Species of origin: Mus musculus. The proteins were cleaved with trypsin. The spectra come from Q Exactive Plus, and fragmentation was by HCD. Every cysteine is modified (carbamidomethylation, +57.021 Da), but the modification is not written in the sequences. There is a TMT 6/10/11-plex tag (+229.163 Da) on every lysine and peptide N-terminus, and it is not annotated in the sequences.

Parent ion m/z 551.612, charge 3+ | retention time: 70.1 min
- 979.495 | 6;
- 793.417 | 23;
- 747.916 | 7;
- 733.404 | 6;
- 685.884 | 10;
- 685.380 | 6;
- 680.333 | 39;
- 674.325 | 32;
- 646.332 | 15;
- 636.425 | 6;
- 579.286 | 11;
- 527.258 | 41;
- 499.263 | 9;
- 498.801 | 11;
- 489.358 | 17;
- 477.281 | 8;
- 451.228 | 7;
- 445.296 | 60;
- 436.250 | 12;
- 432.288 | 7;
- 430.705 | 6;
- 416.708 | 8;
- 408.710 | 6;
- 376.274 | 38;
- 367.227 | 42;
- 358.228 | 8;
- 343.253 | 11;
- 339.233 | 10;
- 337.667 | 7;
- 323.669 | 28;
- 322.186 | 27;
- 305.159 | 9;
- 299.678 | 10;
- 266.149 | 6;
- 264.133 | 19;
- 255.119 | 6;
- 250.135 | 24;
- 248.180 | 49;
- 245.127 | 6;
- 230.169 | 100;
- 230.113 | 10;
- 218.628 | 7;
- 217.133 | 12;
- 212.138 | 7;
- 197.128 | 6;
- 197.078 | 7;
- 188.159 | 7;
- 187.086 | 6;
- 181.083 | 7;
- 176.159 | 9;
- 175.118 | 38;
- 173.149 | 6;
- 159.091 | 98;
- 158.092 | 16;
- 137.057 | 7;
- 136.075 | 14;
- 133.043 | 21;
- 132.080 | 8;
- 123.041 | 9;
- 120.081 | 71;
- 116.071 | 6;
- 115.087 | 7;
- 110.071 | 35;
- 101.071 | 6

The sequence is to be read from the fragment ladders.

With a charge of 3+, the precursor at m/z 551.612 amounts to 1651.814 Da as a neutral molecule.

Series: y; read from: C-terminus; start: water plus a proton (19.018):
y1 175.118: +156.100 = R
y2 322.186: +147.068 = F
y3 451.228: +129.042 = E
y4 579.286: +128.058 = Q
y5 680.333: +101.047 = T
y6 793.417: +113.084 = L/I
y7 979.495: +186.078 = W
Going from the last y ion to the whole peptide (MH+): 673.33 = unidentified residues

From the N-terminus, the b series, with one proton (1.007) as its origin:
b1 367.227: +366.220 = H with the terminal +229.16
b2 527.258: +160.031 = C(+57.02)
b3 674.325: +147.067 = F

This spectrum was matched to HCFWLTQEFR, which has a computed mass of 1651.813 Da. These steps cannot tell L from I.

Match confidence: 0.99
Assignments:
- 175.118: y(1)
- 322.186: y(2)
- 451.228: y(3)
- 579.286: y(4)
- 680.333: y(5)
- 793.417: y(6)
- 979.495: y(7)
- 367.227: b(1)
- 527.258: b(2)
- 264.133: b(2)(2+)
- 674.325: b(3)
- 337.667: b(3)(2+)
- 430.705: b(4)(2+)
- 158.092: y(1)-NH3
- 305.159: y(2)-NH3
- 339.233: a(1)
- 499.263: a(2)
- 646.332: a(3)
- 230.113: internal-TQ
- 101.071: immonium Q
- 110.071: immonium H
- 120.081: immonium F
- 133.043: immonium C(cam)
- 159.091: immonium W
- 230.169: intact tag